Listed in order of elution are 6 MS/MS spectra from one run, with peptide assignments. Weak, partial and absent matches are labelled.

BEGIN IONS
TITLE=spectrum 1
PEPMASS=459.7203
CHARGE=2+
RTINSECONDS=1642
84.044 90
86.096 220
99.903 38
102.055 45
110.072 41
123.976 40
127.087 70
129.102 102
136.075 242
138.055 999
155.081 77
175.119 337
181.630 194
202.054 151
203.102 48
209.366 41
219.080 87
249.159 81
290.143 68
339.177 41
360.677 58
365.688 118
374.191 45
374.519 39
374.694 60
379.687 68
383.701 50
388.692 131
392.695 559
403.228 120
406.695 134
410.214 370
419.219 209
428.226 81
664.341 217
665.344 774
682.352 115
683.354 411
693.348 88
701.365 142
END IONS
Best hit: no confident match

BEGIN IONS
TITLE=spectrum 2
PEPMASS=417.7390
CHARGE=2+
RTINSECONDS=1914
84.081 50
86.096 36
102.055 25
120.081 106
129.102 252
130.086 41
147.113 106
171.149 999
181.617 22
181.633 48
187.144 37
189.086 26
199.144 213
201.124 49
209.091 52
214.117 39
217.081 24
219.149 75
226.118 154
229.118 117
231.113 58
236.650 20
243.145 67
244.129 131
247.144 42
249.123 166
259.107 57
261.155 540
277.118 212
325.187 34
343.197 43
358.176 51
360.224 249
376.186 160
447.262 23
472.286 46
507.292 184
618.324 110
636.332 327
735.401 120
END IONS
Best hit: VFEVVNK
Confidence: fairly high
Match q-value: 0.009
From protein: Putative rac GTPase activating protein (Q9ZQH5)
Residues: 239-245
Identified fragments: y1 = 147.113 | y2 = 261.155 | y3 = 360.224 | y6 = 735.401 | b2 = 247.144 | b3 = 376.186 | y1-H2O = 129.102 | y1-NH3 = 130.086 | y2-H2O = 243.145 | y2-NH3 = 244.129 | y3-NH3 = 343.197 | b3-H2O = 358.176 | a2 = 219.149 | immonium K-NH3 = 84.081 | immonium E = 102.055 | immonium F = 120.081

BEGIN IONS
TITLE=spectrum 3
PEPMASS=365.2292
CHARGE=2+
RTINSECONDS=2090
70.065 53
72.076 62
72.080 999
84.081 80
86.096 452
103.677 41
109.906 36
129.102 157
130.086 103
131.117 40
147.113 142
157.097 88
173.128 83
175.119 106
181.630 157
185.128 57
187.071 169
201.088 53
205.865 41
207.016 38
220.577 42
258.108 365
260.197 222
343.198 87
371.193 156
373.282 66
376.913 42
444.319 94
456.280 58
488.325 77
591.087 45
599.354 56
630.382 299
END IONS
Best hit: unassigned

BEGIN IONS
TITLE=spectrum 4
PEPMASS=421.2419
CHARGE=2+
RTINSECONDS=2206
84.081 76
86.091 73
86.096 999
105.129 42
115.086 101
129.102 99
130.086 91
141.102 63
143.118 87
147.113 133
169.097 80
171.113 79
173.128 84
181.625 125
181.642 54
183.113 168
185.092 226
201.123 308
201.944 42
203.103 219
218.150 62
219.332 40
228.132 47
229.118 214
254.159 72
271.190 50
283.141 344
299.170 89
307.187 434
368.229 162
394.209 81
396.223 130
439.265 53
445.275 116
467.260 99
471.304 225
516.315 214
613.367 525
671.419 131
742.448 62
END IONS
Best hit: IDPANLAK
Confidence: fairly high
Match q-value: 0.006
Identified fragments: y1 = 147.113 | y2 = 218.150 | y4 = 445.275 | y5 = 516.315 | y6 = 613.367 | y6++ = 307.187 | b2 = 229.118 | y1-H2O = 129.102 | y1-NH3 = 130.086 | a2 = 201.123 | internal PA-CO = 141.102 | internal PA = 169.097 | internal PAN = 283.141 | internal ANL = 299.170 | internal PANL = 396.223 | internal PANLA = 467.260 | immonium K-NH3 = 84.081 | immonium L/I = 86.096

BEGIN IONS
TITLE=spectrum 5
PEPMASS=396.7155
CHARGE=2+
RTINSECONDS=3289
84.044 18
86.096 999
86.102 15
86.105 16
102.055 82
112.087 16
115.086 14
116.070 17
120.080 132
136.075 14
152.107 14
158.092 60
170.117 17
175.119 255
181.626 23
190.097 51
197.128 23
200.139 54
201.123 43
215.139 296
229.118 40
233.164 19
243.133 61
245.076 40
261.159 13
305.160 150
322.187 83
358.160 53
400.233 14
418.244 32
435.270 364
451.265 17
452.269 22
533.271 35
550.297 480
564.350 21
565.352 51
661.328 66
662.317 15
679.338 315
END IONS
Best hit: no reliable match

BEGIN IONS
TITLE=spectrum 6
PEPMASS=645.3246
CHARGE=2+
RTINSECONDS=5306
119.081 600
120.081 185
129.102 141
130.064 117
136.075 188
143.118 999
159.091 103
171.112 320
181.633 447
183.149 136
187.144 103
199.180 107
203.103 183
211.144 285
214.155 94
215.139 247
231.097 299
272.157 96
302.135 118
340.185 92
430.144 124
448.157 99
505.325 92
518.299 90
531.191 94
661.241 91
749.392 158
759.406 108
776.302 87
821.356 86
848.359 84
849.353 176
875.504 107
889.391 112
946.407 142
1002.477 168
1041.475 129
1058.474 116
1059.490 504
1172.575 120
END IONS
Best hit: no confident match

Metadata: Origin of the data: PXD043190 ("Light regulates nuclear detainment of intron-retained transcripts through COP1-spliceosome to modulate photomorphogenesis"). The sample analysed here came from Arabidopsis thaliana. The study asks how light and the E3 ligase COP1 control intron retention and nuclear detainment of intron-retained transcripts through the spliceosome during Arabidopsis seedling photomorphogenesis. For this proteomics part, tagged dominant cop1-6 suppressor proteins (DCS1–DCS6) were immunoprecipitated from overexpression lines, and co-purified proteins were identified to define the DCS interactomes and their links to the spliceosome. Sample details: genotype: DCS2 overexpression (YFP tag); treatment: immunoprecipitation bait DCS2 (YFP tag). The proteins had been digested by trypsin. The peptide ions were fragmented by HCD; the mass spectrometer was Orbitrap Fusion.